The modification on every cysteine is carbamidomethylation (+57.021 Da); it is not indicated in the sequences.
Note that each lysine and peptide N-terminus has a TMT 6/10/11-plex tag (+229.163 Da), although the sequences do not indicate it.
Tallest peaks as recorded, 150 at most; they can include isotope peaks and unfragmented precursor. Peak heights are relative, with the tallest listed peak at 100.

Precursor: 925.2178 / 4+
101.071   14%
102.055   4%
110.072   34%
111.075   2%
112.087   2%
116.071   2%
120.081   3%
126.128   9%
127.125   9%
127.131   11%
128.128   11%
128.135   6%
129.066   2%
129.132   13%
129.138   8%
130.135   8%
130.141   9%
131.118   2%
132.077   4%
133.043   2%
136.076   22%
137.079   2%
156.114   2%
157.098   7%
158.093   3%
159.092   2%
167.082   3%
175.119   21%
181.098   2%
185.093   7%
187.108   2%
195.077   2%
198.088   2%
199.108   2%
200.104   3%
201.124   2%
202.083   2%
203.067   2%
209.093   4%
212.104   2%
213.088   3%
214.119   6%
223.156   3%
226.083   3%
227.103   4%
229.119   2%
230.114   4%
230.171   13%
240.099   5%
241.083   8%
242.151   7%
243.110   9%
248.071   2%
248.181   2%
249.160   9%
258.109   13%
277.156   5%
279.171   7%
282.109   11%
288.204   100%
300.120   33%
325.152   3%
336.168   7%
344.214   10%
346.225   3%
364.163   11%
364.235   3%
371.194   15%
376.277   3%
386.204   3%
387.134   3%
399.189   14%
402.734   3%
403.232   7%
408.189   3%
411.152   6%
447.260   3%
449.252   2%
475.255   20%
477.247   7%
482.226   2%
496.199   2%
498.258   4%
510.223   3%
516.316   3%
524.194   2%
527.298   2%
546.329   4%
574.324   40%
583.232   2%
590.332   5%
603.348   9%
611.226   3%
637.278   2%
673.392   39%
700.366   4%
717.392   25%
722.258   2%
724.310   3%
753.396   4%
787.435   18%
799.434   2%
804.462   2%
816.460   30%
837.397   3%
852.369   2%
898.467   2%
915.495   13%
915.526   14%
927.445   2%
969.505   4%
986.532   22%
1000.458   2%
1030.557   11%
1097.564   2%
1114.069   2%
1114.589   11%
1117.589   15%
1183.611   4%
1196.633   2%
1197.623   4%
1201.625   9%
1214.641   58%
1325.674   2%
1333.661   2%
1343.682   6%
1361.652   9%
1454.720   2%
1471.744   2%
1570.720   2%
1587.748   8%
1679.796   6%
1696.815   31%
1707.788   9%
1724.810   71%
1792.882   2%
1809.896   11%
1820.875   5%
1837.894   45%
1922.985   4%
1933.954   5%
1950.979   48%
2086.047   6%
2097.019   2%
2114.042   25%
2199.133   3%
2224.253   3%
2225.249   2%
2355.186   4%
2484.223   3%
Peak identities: 288.204 (y2), 1724.810 (b13), 1214.641 (y11), 1950.979 (b15), 1837.894 (b14), 574.324 (b3), 673.392 (b4), 110.072 (imm(H)), 300.120 (internal-PSD), 1696.815 (a13), 816.460 (y7), 717.392 (y6), 2114.042 (b16), 136.076 (imm(Y)), 986.532 (b7), 175.119 (y1), 475.255 (b2), 787.435 (b5), 371.194 (internal-IQE), 1117.589 (y10), 915.526 (y8), 101.071 (imm(Q)), 399.189 (internal-PSDV), 915.495 (b6), 258.109 (internal-QE), 230.171 (cleaved tag), 129.132 (reporter ion), 282.109 (internal-PSD-H2O), 364.163 (internal-PEH), 127.131 (reporter ion), 128.128 (reporter ion), 1809.896 (a14), 1114.589 (b8), 1030.557 (y9), 344.214 (b1), 126.128 (reporter ion), 1707.788 (b13-NH3), 603.348 (y5), 1361.652 (b10), 130.141 (reporter ion), 127.125 (reporter ion), 243.110 (internal-NQ), 249.160 (internal-IY-CO), 1201.625 (b9), 130.135 (reporter ion), 1587.748 (b12), 129.138 (reporter ion), 403.232 (y3), 157.098 (internal-PS-CO), 477.247 (internal-PEHI), 185.093 (internal-PS), 242.151 (internal-IQ), 2086.047 (a16), 214.119 (internal-VN), 1343.682 (y12), 128.135 (reporter ion), 240.099 (internal-QE-H2O), 277.156 (internal-IY), 1933.954 (b15-NH3), 1820.875 (b14-NH3), 590.332 (internal-PEHII), 230.114 (internal-QE-CO), 1183.611 (b9-H2O), 546.329 (a3), 227.103 (internal-PE), 1922.985 (a15), 209.093 (internal-PE-H2O), 2355.186 (b18), 969.505 (b7-NH3), 700.366 (y6-NH3), 102.055 (imm(E)), 498.258 (internal-PSDVV), 753.396 (internal-PEHIIY), 1197.623 (y11-NH3), 447.260 (a2), 516.316 (y4), 158.093 (y1-NH3), 364.235 (internal-HII), 386.204 (y3-NH3), 167.082 (internal-PS-H2O), 200.104 (internal-QA), 2484.223 (b19), 387.134 (internal-CPE), 1114.069 (b17^2), 199.108 (internal-PE-CO), 203.067 (internal-SD), 2097.019 (b16-NH3), 133.043 (imm(C(cam))), 1333.661 (a10), 1454.720 (y13-NH3), 202.083 (internal-NS), 111.075 (imm(H)+i), 201.124 (internal-SL), 137.079 (imm(Y)+i), 898.467 (b6-NH3), 1325.674 (y12-H2O), 1471.744 (y13), 248.071 (internal-SC), 229.119 (internal-LD), 112.087 (imm(R-NH3)), 799.434 (y7-NH3), 527.298 (internal-HIIY), 524.194 (internal-CPEH), 1097.564 (b8-NH3), 1196.633 (y11-H2O), 1570.720 (b12-NH3)
Best candidate: NMVVNQAQSCPEHIIYIQEPSDVVNSLDLR 99%
PTMs: only the fixed ones; Formula: C156[13C]4H258N43[15N]O52S2; Theoretical neutral mass: 3696.8443 Da; Error: -0.6 ppm; Explained intensity: 91%; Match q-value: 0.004; Residues the ladder does not order: P11-E12

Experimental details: Taxonomy: Homo sapiens. The peptides come from proteins digested with trypsin. Data were collected on Q Exactive HF-X. These are deconvoluted peaks, so an ion of higher charge, the precursor included, can appear at its 1+ m/z.